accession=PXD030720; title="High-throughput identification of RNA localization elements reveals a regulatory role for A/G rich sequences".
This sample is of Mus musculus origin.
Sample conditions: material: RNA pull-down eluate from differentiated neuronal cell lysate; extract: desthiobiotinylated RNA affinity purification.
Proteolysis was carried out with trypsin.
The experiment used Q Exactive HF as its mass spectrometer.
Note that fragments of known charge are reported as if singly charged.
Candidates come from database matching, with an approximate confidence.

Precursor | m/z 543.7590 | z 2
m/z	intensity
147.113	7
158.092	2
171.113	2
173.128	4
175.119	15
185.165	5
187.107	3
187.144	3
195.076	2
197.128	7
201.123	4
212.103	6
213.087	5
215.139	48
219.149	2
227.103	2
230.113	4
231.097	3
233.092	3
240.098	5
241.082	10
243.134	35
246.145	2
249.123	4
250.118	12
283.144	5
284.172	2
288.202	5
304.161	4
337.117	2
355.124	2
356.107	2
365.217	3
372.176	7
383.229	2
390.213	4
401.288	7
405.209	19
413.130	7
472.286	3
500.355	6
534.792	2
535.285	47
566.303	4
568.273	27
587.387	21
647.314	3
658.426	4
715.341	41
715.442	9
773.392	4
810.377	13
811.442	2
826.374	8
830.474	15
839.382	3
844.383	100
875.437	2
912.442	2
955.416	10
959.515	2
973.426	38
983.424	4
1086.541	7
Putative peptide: LEEFYTER (almost certain)
Calculated monoisotopic mass: 1085.5029 Da; Mass error: +0.5 ppm; Intensity explained: 56%; Cleavages seen: 7 of 7; Measured neutral mass: 1085.503 Da; Residues whose order the peaks leave open: none
Ion assignments: y1-NH3 at 158.092 | y1 at 175.119 | TE-H2O internal at 213.087 | a2 at 215.139 | TE internal at 231.097 | b2 at 243.134 | y2 at 304.161 | b3 at 372.176 | y3 at 405.209 | y4 at 568.273 | y5 at 715.341 | y6-H2O at 826.374 | y6 at 844.383 | y7-H2O at 955.416 | y7 at 973.426